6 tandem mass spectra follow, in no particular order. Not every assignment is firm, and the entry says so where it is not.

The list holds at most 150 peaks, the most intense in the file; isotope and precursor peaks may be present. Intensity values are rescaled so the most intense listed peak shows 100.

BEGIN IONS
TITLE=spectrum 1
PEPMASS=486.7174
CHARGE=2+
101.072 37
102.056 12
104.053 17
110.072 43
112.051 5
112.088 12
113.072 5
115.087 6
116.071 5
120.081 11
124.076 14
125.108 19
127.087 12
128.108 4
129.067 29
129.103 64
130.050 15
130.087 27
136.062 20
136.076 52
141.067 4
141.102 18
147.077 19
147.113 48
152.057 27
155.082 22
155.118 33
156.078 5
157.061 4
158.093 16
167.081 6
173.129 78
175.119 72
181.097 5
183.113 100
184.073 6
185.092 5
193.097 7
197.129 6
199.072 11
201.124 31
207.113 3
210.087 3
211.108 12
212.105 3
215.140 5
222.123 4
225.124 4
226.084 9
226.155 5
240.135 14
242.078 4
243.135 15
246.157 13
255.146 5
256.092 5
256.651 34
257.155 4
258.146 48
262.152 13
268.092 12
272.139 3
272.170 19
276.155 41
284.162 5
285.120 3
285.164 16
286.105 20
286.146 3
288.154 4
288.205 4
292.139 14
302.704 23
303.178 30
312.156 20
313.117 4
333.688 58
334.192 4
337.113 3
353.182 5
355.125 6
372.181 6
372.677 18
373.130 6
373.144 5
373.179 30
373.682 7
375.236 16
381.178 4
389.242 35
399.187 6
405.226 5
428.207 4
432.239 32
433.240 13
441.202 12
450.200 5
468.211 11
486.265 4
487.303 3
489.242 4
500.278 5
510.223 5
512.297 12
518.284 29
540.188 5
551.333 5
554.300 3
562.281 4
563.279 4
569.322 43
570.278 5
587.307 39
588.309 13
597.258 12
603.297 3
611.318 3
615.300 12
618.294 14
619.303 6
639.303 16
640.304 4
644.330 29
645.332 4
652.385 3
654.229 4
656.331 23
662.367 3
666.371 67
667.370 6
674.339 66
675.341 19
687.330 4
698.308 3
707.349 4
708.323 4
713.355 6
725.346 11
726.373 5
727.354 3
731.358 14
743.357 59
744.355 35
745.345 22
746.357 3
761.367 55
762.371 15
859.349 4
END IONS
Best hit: LSSS[+79.9663]EIEK (0.70) / LSS[+79.9663]SEIEK (0.25)
The doubt is over which residue is modified.
Protein: non-chaperonin molecular chaperone ATPase (hsp70-2, Q7RW06)
Protein positions: 486-493
Precursor neutral mass: 971.420 Da
Identified fragments (first sequence): 147.113 = y1, 276.155 = y2, 389.242 = y3, 518.284 = y4, 859.349 = y7, 201.124 = b2, 288.154 = b3, 129.103 = y1-H2O, 130.087 = y1-NH3, 258.146 = y2-H2O, 500.278 = y4-H2O, 587.307 = y5-H3PO4, 674.339 = y6-H3PO4, 761.367 = y7-H3PO4, 183.113 = b2-H2O, 173.129 = a2, 102.056 = immonium E, 588.309 = y5-H3PO4 M+1, 675.341 = y6-H3PO4 M+1, 762.371 = y7-H3PO4 M+1

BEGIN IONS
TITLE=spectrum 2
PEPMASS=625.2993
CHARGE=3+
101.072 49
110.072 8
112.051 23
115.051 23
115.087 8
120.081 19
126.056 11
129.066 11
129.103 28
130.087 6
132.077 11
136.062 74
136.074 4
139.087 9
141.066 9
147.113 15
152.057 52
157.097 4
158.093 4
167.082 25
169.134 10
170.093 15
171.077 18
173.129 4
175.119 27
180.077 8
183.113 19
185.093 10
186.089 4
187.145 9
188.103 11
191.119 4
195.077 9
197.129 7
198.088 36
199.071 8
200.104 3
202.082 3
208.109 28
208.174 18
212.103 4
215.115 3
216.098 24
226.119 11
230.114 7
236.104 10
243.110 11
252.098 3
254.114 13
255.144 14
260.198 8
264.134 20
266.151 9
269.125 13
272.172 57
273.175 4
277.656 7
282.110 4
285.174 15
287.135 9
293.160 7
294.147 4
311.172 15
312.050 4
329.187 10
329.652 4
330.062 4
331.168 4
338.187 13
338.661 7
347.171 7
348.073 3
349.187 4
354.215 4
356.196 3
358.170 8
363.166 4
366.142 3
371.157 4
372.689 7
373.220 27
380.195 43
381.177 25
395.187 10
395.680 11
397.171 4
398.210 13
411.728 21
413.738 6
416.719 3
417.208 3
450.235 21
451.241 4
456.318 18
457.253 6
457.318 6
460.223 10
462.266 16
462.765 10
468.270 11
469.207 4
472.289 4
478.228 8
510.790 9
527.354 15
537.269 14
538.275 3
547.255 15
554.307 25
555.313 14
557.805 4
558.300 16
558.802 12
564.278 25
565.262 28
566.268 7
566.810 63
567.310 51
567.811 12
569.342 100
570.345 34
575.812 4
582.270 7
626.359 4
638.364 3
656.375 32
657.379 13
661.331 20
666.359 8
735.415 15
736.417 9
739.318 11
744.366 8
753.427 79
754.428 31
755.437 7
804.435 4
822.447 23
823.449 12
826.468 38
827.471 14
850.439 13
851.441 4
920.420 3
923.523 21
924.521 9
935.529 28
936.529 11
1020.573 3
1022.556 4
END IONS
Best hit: GGQGT[+79.9663]QASSPPPSDAPVIK (0.35) / GGQGTQAS[+79.9663]SPPPSDAPVIK (0.35) / GGQGTQASS[+79.9663]PPPSDAPVIK (0.15)
The doubt is over which residue is modified.
Protein: AMP-activated protein kinase glycogen-binding domain-containing protein (NCU06247, Q7SBR0)
Protein positions: 1271-1289
Precursor neutral mass: 1872.876 Da
Identified fragments (first sequence): 147.113 = y1, 260.198 = y2, 456.318 = y4, 527.354 = y5, 826.468 = y8, 413.738 = y8²⁺, 923.523 = y9, 462.266 = y9²⁺, 1020.573 = y10, 510.790 = y10²⁺, 554.307 = y11²⁺, 115.051 = b2, 243.110 = b3, 129.103 = y1-H2O, 130.087 = y1-NH3, 582.270 = b7-H3PO4, 215.115 = a3, 101.072 = immonium Q, 457.318 = y4 M+1, 462.765 = y9²⁺ M+1, 827.471 = y8 M+1, 924.521 = y9 M+1

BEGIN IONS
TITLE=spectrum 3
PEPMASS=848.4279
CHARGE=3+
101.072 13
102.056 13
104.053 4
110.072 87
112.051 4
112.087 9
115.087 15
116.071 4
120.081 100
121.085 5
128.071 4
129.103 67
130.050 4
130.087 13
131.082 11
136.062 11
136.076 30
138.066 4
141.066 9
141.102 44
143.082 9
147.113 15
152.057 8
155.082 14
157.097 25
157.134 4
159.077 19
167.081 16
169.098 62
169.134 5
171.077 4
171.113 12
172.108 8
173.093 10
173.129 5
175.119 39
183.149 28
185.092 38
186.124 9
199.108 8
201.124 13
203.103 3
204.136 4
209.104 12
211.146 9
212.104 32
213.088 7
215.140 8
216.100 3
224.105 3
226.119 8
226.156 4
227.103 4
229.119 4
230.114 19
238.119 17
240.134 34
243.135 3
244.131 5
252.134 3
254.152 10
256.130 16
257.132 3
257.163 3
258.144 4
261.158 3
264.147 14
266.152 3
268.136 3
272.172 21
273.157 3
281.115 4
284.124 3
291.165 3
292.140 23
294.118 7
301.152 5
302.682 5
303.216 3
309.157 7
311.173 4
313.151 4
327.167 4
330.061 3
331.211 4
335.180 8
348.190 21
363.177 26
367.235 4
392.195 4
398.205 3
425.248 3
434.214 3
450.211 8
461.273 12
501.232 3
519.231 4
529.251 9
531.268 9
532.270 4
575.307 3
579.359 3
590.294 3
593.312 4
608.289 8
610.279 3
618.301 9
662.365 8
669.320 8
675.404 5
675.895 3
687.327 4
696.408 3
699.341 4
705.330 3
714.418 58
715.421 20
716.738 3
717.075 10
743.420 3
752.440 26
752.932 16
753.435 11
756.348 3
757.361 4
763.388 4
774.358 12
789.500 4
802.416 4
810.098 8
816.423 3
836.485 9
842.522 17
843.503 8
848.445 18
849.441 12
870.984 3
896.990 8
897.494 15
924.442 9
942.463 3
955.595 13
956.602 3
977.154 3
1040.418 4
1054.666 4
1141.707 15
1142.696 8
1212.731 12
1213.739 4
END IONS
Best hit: SPAPGHASS[+79.9663]PAPGHASVIKPGVLGSGK (0.60) / SPAPGHAS[+79.9663]SPAPGHASVIKPGVLGSGK (0.35)
The doubt is over which residue is modified.
Protein: Uncharacterized protein (NCU05219, V5IP34)
Protein positions: 288-314
Precursor neutral mass: 2542.262 Da
Identified fragments (first sequence): 147.113 = y1, 204.136 = y2, 291.165 = y3, 348.190 = y4, 461.273 = y5, 714.418 = y8, 842.522 = y9, 955.595 = y10, 1054.666 = y11, 1141.707 = y12, 1212.731 = y13, 675.404 = y14²⁺, 752.440 = y16²⁺, 836.485 = y18²⁺, 763.388 = y24³⁺, 185.092 = b2, 256.130 = b3, 618.301 = b7, 705.330 = b8, 1040.418 = b11, 129.103 = y1-H2O, 130.087 = y1-NH3, 186.124 = y2-H2O, 273.157 = y3-H2O, 696.408 = y8-H2O, 870.984 = y19-H3PO4²⁺, 167.081 = b2-H2O, 238.119 = b3-H2O, 392.195 = b5-H2O, 529.251 = b6-H2O, 687.327 = b8-H2O, 774.358 = b9-H3PO4, 802.416 = b18-H3PO4²⁺, 157.097 = a2, 226.119 = internal APG, 240.134 = internal ASV-H2O, 254.152 = internal PGV, 258.144 = internal ASV, 266.152 = internal PAP, 292.140 = internal PGH, 363.177 = internal APGH, 367.235 = internal PGVL, 450.211 = internal PGHAS, 531.268 = internal PAPGHA, 110.072 = immonium H, 257.132 = b3 M+1, 532.270 = internal PAPGHA M+1, 715.421 = y8 M+1, 956.602 = y10 M+1, 1213.739 = y13 M+1

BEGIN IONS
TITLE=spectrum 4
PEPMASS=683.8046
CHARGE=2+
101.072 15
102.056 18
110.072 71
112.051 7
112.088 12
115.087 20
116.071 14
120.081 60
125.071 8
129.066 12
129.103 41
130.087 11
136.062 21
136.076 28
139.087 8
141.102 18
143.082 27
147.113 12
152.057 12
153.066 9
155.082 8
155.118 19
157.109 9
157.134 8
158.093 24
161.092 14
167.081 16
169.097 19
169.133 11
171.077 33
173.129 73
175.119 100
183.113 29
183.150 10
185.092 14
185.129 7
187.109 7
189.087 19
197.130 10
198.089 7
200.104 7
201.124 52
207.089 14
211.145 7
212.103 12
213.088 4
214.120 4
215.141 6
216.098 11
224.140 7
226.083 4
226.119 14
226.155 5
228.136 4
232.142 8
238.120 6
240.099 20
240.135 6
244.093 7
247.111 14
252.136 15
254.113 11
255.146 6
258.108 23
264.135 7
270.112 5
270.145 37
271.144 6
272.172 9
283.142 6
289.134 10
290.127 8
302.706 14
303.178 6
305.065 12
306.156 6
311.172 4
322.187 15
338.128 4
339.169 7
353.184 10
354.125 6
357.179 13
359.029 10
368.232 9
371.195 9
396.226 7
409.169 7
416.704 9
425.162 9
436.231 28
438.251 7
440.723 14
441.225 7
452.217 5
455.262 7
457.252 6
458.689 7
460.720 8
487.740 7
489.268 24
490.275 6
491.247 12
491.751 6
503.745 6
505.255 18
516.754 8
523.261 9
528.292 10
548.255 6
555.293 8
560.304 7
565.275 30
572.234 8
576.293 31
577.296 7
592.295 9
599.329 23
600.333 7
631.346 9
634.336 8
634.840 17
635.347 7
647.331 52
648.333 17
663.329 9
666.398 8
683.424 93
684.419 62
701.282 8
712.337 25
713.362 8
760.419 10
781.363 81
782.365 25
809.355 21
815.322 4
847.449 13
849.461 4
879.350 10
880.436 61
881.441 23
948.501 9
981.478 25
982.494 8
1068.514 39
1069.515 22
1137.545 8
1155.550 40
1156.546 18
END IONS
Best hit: ISSTVS[+79.9663]FENFR (0.99)
PTMs: phosphorylation on S6
Formula: C57H88N15O22P
Calculated mass: 1365.5966 Da
Share of listed intensity explained: 37%
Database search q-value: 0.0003
Protein: alpha-1,3-glucan synthase (NCU02478, Q7SG86)
Protein positions: 1109-1119
Precursor neutral mass: 1365.595 Da
Identified fragments: 175.119 = y1, 322.187 = y2, 436.231 = y3, 565.275 = y4, 712.337 = y5, 879.350 = y6, 201.124 = b2, 157.109 = y1-H2O, 158.093 = y1-NH3, 548.255 = y4-NH3, 781.363 = y6-H3PO4, 880.436 = y7-H3PO4, 440.723 = y7-H3PO4²⁺, 981.478 = y8-H3PO4, 491.247 = y8-H3PO4²⁺, 1068.514 = y9-H3PO4, 1155.550 = y10-H3PO4, 183.113 = b2-H2O, 270.145 = b3-H2O, 371.195 = b4-H2O, 173.129 = a2, 102.056 = immonium E, 112.088 = immonium R-NH3, 120.081 = immonium F, 441.225 = y7-H3PO4²⁺ M+1, 491.751 = y8-H3PO4²⁺ M+1, 782.365 = y6-H3PO4 M+1, 881.441 = y7-H3PO4 M+1, 1069.515 = y9-H3PO4 M+1, 1156.546 = y10-H3PO4 M+1

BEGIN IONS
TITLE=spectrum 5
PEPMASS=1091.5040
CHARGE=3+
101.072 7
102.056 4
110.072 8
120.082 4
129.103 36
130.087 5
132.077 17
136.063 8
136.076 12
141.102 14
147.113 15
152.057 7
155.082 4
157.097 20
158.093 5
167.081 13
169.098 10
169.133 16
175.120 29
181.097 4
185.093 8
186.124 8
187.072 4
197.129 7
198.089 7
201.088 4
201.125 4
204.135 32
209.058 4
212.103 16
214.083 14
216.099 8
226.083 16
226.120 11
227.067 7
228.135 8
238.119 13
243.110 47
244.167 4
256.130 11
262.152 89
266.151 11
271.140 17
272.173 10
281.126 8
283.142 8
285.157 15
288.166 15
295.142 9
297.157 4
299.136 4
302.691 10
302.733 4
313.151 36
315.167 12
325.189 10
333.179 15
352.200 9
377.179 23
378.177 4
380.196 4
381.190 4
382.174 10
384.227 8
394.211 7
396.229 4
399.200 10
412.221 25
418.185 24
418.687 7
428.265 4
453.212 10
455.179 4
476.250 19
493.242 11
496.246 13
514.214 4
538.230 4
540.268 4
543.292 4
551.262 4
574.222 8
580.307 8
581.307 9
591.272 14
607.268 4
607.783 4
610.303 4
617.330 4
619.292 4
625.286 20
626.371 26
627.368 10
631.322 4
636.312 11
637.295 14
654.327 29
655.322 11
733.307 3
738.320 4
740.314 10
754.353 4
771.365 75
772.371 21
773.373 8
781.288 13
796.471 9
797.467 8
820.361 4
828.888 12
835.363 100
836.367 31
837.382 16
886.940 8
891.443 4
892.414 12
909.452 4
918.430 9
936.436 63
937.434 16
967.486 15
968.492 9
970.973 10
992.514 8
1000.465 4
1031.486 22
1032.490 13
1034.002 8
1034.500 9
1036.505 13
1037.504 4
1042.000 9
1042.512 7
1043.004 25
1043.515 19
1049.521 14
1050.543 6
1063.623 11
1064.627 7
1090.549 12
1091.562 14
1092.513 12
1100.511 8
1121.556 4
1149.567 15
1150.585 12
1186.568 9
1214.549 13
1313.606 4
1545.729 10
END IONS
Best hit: GVNQPSAPSAPNLANASGEVVNS[+79.9663]PVPM[+15.9949]DVDSR (0.99)
PTMs: phosphorylation on S23 and oxidation on M27
Formula: C132H215N40O53PS
Calculated mass: 3271.4817 Da
Share of listed intensity explained: 44%
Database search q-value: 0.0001
Protein: NSDC (NCU02666, Q7SH63)
Protein positions: 182-213
Precursor neutral mass: 3271.490 Da
Identified fragments: 175.120 = y1, 262.152 = y2, 377.179 = y3, 476.250 = y4, 591.272 = y5, 738.320 = y6, 835.363 = y7, 418.185 = y7²⁺, 1031.486 = y9, 820.361 = y14²⁺, 157.097 = b2, 271.140 = b3, 399.200 = b4, 496.246 = b5, 654.327 = b7, 909.452 = b10, 158.093 = y1-NH3, 967.486 = y9-CH4SO, 1100.511 = y10-H3PO4, 1214.549 = y11-H3PO4, 607.783 = y11-H3PO4²⁺, 1313.606 = y12-H3PO4, 771.365 = y14-H3PO4²⁺, 381.190 = b4-H2O, 382.174 = b4-NH3, 636.312 = b7-H2O, 637.295 = b7-NH3, 891.443 = b10-H2O, 892.414 = b10-NH3, 129.103 = a2, 198.089 = internal ASG-H2O, 216.099 = internal ASG, 238.119 = internal PSA-H2O, 256.130 = internal PSA, 283.142 = internal APN, 295.142 = internal QPS-H2O, 313.151 = internal QPS, 325.189 = internal PNL, 574.222 = internal PM[+15.9949]DVD, 580.307 = internal PSAPNL, 581.307 = internal PNLANA, 101.072 = immonium Q, 102.056 = immonium E, 418.687 = y7²⁺ M+1, 836.367 = y7 M+1, 968.492 = y9-CH4SO M+1, 1032.490 = y9 M+1

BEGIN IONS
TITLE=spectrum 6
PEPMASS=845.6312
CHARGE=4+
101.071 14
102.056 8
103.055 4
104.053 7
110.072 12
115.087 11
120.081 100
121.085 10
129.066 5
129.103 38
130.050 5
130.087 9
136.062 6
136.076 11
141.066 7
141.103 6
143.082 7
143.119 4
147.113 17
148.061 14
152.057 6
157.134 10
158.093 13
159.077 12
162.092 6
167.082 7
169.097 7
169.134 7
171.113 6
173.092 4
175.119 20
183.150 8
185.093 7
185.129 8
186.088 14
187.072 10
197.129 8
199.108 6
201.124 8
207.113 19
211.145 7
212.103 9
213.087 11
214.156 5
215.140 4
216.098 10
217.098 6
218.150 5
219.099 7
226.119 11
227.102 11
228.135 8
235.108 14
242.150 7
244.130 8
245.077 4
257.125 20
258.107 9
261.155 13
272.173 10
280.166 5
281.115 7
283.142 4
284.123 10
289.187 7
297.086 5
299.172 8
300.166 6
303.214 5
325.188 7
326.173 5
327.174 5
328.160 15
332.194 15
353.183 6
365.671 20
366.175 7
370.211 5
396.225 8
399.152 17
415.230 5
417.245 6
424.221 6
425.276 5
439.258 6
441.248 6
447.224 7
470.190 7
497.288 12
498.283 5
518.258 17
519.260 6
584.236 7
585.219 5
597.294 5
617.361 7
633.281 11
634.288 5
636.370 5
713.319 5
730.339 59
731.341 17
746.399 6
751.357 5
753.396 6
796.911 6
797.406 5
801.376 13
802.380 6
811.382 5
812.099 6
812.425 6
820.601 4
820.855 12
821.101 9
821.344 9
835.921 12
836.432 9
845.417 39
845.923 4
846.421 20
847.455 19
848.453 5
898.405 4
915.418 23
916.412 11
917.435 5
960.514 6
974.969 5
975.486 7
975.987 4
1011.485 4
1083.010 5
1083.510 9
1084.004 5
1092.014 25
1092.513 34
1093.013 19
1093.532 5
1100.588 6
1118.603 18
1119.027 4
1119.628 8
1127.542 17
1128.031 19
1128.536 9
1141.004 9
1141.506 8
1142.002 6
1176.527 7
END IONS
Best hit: FSSQLS[+79.9663]NRPSAERLDYFSDAINAPDADANK (0.35) / FSS[+79.9663]QLSNRPSAERLDYFSDAINAPDADANK (0.25) / FSSQLSNRPS[+79.9663]AERLDYFSDAINAPDADANK (0.25)
The doubt is over which residue is modified.
Protein: WD repeat containing protein 48 (NCU01569, Q1K4X0)
Protein positions: 657-686
Precursor neutral mass: 3378.496 Da
Identified fragments (first sequence): 147.113 = y1, 261.155 = y2, 332.194 = y3, 447.224 = y4, 518.258 = y5, 633.281 = y6, 730.339 = y7, 365.671 = y7²⁺, 801.376 = y8, 915.418 = y9, 235.108 = b2, 1141.004 = b19²⁺, 1176.527 = b20²⁺, 129.103 = y1-H2O, 130.087 = y1-NH3, 244.130 = y2-NH3, 1011.485 = y10-NH3, 217.098 = b2-H2O, 835.921 = b15-H3PO4²⁺, 1092.014 = b19-H3PO4²⁺, 1127.542 = b20-H3PO4²⁺, 207.113 = a2, 258.107 = internal ADA, 283.142 = internal NAP, 284.123 = internal APD, 299.172 = internal AIN, 370.211 = internal AINA, 396.225 = internal INAP, 399.152 = internal PDAD, 470.190 = internal PDADA, 584.236 = internal PDADAN, 101.071 = immonium Q, 102.056 = immonium E, 120.081 = immonium F, 136.076 = immonium Y, 121.085 = immonium F M+1, 366.175 = y7²⁺ M+1, 519.260 = y5 M+1, 634.288 = y6 M+1, 731.341 = y7 M+1, 802.380 = y8 M+1, 1092.513 = b19-H3PO4²⁺ M+1, 1093.013 = b19-H3PO4²⁺ M+2, 1141.506 = b19²⁺ M+1, 1142.002 = b19²⁺ M+2

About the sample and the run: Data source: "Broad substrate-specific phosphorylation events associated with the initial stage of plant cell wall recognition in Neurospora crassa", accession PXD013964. The material is from Neurospora crassa. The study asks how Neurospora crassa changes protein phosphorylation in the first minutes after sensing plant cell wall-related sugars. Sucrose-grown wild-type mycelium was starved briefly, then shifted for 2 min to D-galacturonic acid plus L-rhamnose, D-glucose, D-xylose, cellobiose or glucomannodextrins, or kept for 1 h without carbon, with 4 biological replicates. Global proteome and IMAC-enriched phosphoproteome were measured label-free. The protease here was trypsin. The instrument in this experiment was Q Exactive.